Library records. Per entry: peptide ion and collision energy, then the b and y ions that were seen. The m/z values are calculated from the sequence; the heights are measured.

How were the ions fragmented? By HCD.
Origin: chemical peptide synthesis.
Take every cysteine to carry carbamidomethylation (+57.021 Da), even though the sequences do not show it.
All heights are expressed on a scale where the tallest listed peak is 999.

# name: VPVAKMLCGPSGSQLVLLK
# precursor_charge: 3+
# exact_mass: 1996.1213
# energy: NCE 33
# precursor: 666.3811
mz[147.113] = 689 "y1"
mz[197.128] = 999 "b2"
mz[260.197] = 549 "y2"
mz[296.197] = 130 "b3"
mz[367.234] = 160 "b4"
mz[373.281] = 529 "y3"
mz[472.349] = 260 "y4"
mz[521.319] = 420 "y10^2+"
mz[527.283] = 210 "b10^2+"
mz[549.830] = 100 "y11^2+"
mz[585.433] = 180 "y5"
mz[629.845] = 160 "y12^2+"
mz[706.855] = 190 "b14^2+"
mz[713.492] = 150 "y6"
mz[763.397] = 200 "b15^2+"
mz[815.955] = 130 "y15^2+"
mz[851.473] = 500 "y16^2+"
mz[857.545] = 519 "y8"
mz[901.007] = 599 "y17^2+"
mz[944.578] = 529 "y9"
mz[949.534] = 420 "y18^2+"
mz[956.506] = 170 "b9"
mz[1041.630] = 569 "y10"
mz[1098.652] = 559 "y11"
mz[1258.682] = 370 "y12"
mz[1371.766] = 210 "y13"
mz[1502.807] = 80 "y14"

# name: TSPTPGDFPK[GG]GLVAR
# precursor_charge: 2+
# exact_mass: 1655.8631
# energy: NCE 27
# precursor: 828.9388
mz[175.119] = 30 "y1"
mz[189.087] = 20 "b2"
mz[246.156] = 20 "y2"
mz[286.140] = 10 "b3"
mz[345.224] = 20 "y3"
mz[387.187] = 50 "b4"
mz[427.764] = 20 "y7^2+"
mz[501.298] = 20 "y8^2+"
mz[515.330] = 30 "y5"
mz[635.849] = 999 "y11^2+"
mz[656.289] = 10 "b7"
mz[686.373] = 60 "y12^2+"
mz[734.899] = 460 "y13^2+"
mz[778.415] = 60 "y14^2+"
mz[803.357] = 20 "b8"
mz[854.521] = 160 "y7"
mz[1001.589] = 140 "y8"
mz[1116.616] = 30 "y9"
mz[1173.637] = 50 "y10"
mz[1270.690] = 440 "y11"
mz[1371.738] = 40 "y12"
mz[1468.791] = 30 "y13"

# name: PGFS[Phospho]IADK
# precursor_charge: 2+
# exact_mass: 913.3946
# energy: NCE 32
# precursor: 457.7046
mz[147.113] = 999 "y1"
mz[155.081] = 649 "b2"
mz[262.140] = 709 "y2"
mz[302.150] = 230 "b3"
mz[333.177] = 629 "y3"
mz[446.261] = 450 "y4"
mz[469.148] = 60 "b4"
mz[768.296] = 50 "b7"
mz[817.349] = 200 "y7"

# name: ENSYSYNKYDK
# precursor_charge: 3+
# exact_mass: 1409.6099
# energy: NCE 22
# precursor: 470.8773
mz[147.113] = 20 "y1"
mz[244.093] = 20 "b2"
mz[277.153] = 20 "y4^2+"
mz[334.174] = 50 "y5^2+"
mz[415.706] = 140 "y6^2+"
mz[425.203] = 30 "y3"
mz[459.222] = 999 "y7^2+"
mz[540.753] = 260 "y8^2+"
mz[584.269] = 509 "y9^2+"
mz[641.291] = 60 "y10^2+"
mz[667.341] = 20 "y5"
mz[917.436] = 20 "y7"

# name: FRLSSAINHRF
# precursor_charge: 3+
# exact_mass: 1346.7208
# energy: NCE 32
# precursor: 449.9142
mz[166.086] = 250 "y1"
mz[230.127] = 80 "y3^2+"
mz[287.148] = 150 "y4^2+"
mz[304.177] = 50 "b2"
mz[322.187] = 110 "y2"
mz[331.685] = 20 "b6^2+"
mz[343.690] = 60 "y5^2+"
mz[379.209] = 20 "y6^2+"
mz[417.261] = 20 "b3"
mz[422.725] = 10 "y7^2+"
mz[459.246] = 270 "y3"
mz[504.293] = 70 "b4"
mz[573.289] = 999 "y4"
mz[591.325] = 320 "b5"
mz[591.828] = 10 "b10^2+"
mz[600.833] = 60 "y10^2+"
mz[662.362] = 939 "b6"
mz[686.373] = 170 "y5"
mz[757.410] = 30 "y6"
mz[775.446] = 100 "b7"
mz[844.442] = 10 "y7"
mz[889.489] = 40 "b8"

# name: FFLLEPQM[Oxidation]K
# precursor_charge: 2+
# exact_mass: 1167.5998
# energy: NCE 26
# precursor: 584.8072
mz[147.113] = 30 "y1"
mz[294.148] = 60 "y2"
mz[295.144] = 989 "b2"
mz[408.228] = 420 "b3"
mz[437.739] = 120 "y7^2+"
mz[511.273] = 60 "y8^2+"
mz[519.260] = 839 "y4"
mz[521.312] = 50 "b4"
mz[648.302] = 460 "y5"
mz[650.355] = 50 "b5"
mz[761.386] = 729 "y6"
mz[874.470] = 999 "y7"
mz[875.466] = 230 "b7"
mz[1021.539] = 90 "y8"

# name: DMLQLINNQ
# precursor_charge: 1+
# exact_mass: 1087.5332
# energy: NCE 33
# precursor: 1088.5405
mz[147.076] = 320 "y1"
mz[247.075] = 390 "b2"
mz[261.119] = 210 "y2"
mz[360.159] = 509 "b3"
mz[375.162] = 220 "y3"
mz[488.217] = 789 "b4"
mz[601.301] = 999 "b5"
mz[714.385] = 210 "b6"

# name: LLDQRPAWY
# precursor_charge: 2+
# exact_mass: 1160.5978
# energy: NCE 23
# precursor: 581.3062
mz[182.081] = 200 "y1"
mz[227.175] = 400 "b2"
mz[342.202] = 80 "b3"
mz[368.160] = 130 "y2"
mz[468.222] = 30 "y7^2+"
mz[470.261] = 20 "b4"
mz[490.769] = 529 "b8^2+"
mz[524.764] = 90 "y8^2+"
mz[536.250] = 180 "y4"
mz[626.362] = 220 "b5"
mz[692.352] = 90 "y5"
mz[794.452] = 220 "b7"
mz[820.410] = 150 "y6"
mz[935.437] = 999 "y7"
mz[980.531] = 240 "b8"
mz[1048.521] = 120 "y8"

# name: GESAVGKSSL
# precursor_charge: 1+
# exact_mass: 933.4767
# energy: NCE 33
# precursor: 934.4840
mz[187.071] = 221 "b2"
mz[219.134] = 26 "y2"
mz[274.103] = 415 "b3"
mz[306.166] = 78 "y3"
mz[345.140] = 830 "b4"
mz[434.261] = 584 "y4"
mz[444.209] = 311 "b5"
mz[491.282] = 999 "y5"
mz[501.230] = 130 "b6"
mz[590.351] = 298 "y6"
mz[629.325] = 117 "b7"
mz[661.388] = 78 "y7"
mz[716.357] = 558 "b8"
mz[748.420] = 143 "y8"
mz[803.389] = 169 "b9"